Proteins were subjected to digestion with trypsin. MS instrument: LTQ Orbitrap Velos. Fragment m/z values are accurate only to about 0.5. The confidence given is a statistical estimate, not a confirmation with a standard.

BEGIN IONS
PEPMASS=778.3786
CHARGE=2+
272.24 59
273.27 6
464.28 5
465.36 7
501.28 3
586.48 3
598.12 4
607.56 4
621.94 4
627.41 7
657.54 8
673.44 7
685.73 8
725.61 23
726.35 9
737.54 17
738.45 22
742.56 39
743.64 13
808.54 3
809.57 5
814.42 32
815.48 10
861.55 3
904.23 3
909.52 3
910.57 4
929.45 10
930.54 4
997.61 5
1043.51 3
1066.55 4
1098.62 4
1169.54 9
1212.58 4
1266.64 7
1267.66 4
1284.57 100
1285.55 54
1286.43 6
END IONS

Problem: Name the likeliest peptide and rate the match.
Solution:
* LKTFHDPSQDDPR (secure, 99%)

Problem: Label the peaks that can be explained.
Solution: y2 272.24, y7 814.42, y8 929.45, y8++ 465.36, y9 1066.55, b5 627.41, b6 742.56, b10 1169.54, b11 1284.57, b8-NH3 909.52, b11-H2O 1266.64, b6 iso1 743.64, y7 iso1 815.48, y8 iso1 930.54, b11 iso1 1285.55